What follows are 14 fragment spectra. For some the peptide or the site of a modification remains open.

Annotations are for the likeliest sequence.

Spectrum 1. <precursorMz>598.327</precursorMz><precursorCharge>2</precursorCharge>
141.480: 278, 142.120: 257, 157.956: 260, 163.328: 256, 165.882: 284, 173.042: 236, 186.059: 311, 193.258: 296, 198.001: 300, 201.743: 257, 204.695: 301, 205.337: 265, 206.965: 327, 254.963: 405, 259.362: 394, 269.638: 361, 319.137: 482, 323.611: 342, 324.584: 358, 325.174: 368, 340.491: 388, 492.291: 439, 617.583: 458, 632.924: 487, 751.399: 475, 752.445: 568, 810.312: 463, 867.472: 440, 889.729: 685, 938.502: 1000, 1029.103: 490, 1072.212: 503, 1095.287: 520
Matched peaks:
492.291: y4
752.445: y6
867.472: y7
938.502: y8
Call: VSAADFLGIFR
Chance of being right: 90%

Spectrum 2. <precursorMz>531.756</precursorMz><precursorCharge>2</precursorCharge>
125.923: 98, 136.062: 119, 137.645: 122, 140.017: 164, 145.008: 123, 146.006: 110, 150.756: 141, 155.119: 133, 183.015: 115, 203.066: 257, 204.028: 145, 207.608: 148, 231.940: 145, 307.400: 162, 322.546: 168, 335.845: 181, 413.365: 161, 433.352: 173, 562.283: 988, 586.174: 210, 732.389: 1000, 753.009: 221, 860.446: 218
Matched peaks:
562.283: y6
732.389: y8
860.446: y10
203.066: b2
Call: SDGAGIGGTEAK
Chance of being right: 90%

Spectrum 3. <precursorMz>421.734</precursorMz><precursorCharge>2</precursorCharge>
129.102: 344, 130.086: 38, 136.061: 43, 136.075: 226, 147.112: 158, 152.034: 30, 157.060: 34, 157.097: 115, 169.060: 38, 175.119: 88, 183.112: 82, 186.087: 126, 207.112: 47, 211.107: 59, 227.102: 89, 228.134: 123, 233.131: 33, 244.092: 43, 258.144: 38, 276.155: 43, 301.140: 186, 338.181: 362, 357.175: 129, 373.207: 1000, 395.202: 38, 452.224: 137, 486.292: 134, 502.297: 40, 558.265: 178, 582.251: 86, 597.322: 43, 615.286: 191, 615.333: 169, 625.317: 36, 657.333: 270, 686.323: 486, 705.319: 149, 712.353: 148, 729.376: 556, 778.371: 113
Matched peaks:
147.112: y1
276.155: y2
373.207: y3
486.292: y4
615.333: y5
729.376: y6
228.134: b2
357.175: b3
129.102: y1-18
130.086: y1-17
258.144: y2-18
597.322: y5-18
712.353: y6-17
211.107: b2-17
227.102: PE internal
244.092: NE internal
Call: INEIPEK
Chance of being right: 98%

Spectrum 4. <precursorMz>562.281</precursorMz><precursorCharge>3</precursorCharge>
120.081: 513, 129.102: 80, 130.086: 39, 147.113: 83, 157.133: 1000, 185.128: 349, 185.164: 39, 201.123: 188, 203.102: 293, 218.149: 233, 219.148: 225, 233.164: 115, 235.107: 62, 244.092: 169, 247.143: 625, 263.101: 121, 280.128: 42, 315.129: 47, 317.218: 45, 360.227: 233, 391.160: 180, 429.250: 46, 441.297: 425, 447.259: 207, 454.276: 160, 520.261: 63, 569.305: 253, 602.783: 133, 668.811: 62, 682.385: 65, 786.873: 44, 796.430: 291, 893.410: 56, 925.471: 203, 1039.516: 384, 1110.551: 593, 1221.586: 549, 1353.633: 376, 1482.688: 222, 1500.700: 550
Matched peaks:
147.113: y1
218.149: y2
317.218: y3
454.276: y4
569.305: y5
682.385: y6
796.430: y7
925.471: y8
1039.516: y9
520.261: y9(2+)
1110.551: y10
1353.633: y12
1500.700: y13
185.128: b2
129.102: y1-18
130.086: y1-17
201.123: y2-17
1221.586: y11-17
668.811: y12-17(2+)
1482.688: y13-18
157.133: a2
235.107: FD-28 internal
244.092: DQ internal
263.101: FD internal
315.129: DQA internal
391.160: FDQ internal
120.081: Imm-F
Call: ALFDQANENLDHVAK
Chance of being right: 99%

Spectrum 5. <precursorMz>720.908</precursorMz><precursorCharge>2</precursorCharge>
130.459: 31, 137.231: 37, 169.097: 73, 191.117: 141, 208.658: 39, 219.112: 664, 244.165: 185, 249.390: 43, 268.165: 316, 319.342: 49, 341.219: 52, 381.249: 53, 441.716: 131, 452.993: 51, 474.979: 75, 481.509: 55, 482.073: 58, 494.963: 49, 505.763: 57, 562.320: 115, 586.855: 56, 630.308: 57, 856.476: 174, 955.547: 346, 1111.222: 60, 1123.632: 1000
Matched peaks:
244.165: y2
630.308: y6
856.476: y8
955.547: y9
1123.632: y11
562.320: y11(2+)
219.112: b2
191.117: a2
169.097: PA internal
268.165: VPA internal
381.249: PAVL internal
Call: AFVPAVLLGEAEPK
Chance of being right: 90%

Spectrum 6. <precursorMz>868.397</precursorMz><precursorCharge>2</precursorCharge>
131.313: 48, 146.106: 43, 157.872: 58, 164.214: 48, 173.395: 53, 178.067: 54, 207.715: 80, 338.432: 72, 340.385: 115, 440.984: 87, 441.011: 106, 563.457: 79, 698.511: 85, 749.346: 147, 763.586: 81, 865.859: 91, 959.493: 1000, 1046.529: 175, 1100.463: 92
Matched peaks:
749.346: y8
959.493: y10
1046.529: y11
Call: ETWDGTSPISSSNAGAR
Chance of being right: 60%

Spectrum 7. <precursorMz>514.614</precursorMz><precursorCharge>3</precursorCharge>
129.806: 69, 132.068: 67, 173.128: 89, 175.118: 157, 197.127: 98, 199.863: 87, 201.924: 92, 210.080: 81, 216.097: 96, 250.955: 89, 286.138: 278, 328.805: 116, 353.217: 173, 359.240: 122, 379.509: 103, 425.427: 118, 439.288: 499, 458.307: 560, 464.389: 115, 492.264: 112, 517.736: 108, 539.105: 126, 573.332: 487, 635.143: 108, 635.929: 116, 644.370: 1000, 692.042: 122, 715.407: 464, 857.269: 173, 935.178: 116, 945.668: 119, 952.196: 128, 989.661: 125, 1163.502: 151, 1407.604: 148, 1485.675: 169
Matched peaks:
175.118: y1
359.240: y3
458.307: y4
573.332: y5
644.370: y6
715.407: y7
286.138: b3
492.264: y10-18(2+)
216.097: NT internal
Call: ADVIAAANTAADVALR
Chance of being right: 90%

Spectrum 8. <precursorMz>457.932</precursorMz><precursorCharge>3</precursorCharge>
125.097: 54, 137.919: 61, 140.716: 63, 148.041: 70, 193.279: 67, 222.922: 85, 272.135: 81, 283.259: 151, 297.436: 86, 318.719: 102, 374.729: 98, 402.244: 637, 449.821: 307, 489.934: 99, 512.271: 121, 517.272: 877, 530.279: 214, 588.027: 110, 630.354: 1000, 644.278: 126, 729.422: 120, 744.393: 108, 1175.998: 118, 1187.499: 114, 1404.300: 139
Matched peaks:
402.244: y3
517.272: y4
630.354: y5
729.422: y6
530.279: b5
272.135: y2-17
512.271: b5-18
Call: LSLTDIVIDINR
Chance of being right: 90%

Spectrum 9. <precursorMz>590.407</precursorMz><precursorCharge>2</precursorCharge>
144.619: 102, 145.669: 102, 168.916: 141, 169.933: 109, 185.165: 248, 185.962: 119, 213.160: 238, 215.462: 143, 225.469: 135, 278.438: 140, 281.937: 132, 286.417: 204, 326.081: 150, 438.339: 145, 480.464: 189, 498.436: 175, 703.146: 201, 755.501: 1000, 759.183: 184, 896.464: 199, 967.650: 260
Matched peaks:
755.501: y7
967.650: y9
213.160: b2
185.165: a2
Call: IVVLPTLALIK
Chance of being right: 60%

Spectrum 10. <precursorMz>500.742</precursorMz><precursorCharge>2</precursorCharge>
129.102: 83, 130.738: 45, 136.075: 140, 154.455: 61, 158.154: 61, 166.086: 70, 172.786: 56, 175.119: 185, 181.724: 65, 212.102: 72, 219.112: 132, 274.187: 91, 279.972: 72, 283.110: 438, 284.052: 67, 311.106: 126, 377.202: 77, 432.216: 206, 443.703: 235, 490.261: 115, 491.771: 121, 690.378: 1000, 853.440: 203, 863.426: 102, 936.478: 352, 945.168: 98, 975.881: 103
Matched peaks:
175.119: y1
274.187: y2
490.261: y4
690.378: y6
853.440: y7
311.106: b2
283.110: a2
136.075: Imm-Y
Call: M[Oxidation]YSISEVR
Chance of being right: 99%

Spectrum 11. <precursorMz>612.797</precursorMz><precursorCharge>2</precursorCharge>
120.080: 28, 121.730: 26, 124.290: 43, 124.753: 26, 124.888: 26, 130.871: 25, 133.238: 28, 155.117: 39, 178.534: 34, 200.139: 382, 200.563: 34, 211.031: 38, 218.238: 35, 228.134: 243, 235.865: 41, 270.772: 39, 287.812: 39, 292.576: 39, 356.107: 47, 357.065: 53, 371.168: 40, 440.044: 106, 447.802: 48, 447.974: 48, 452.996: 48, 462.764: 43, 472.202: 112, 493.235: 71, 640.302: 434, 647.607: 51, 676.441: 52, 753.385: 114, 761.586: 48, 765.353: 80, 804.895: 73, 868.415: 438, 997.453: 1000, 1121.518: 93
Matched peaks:
493.235: y5
640.302: y6
753.385: y7
868.415: y8
997.453: y9
228.134: b2
472.202: b4
200.139: a2
120.080: Imm-F
Call: NIEDIFSSGSR
Chance of being right: 99%

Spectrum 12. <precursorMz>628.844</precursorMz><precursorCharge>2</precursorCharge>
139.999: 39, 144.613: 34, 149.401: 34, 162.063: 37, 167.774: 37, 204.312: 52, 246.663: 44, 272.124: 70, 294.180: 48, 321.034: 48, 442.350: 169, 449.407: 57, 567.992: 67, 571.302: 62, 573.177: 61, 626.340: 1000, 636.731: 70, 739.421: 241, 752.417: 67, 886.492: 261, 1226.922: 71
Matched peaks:
626.340: y5
739.421: y6
886.492: y7
272.124: b3
Call: VGDVFLPPWAR
Chance of being right: 90%

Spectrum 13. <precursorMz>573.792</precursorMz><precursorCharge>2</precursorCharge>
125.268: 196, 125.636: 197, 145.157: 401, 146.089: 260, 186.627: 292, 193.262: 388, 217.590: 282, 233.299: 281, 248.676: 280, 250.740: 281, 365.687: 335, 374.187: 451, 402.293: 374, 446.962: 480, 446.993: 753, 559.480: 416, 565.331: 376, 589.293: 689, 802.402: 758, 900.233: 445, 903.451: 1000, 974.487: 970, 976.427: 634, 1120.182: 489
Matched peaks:
589.293: y5
802.402: y7
903.451: y8
974.487: y9
Call: ATATNVDEAVR
Chance of being right: 90%

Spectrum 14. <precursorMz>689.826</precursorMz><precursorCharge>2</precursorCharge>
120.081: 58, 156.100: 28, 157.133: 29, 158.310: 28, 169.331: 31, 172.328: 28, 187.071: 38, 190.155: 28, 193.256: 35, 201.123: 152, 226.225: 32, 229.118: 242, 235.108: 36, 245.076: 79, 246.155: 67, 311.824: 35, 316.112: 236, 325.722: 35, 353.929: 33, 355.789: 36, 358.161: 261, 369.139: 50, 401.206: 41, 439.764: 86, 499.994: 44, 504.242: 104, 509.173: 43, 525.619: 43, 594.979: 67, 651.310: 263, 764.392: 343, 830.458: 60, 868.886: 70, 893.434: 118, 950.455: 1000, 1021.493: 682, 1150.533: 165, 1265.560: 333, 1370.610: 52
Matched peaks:
246.155: y2
504.242: y4
651.310: y5
764.392: y6
893.434: y7
950.455: y8
1021.493: y9
1150.533: y10
1265.560: y11
229.118: b2
358.161: b3
201.123: a2
187.071: GE internal
245.076: DE internal
316.112: DEA internal
120.081: Imm-F
Call: IDEAGELFEEAR
Chance of being right: 99%

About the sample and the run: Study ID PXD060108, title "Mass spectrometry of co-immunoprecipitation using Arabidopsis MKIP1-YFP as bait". Species sampled: Arabidopsis thaliana. Soluble leaf proteins immunoprecipitated with anti-YFP µMACS beads; TCA precipitation, microwave trypsin digestion, optional Phoenix cleanup; nanoAcquity C18 90-min gradient, Q Exactive DDA top12 HCD; MaxQuant. Digestion protease: trypsin. MS/MS acquired on Q Exactive. Fragment peaks have been charge-reduced to 1+ wherever their charge could be determined.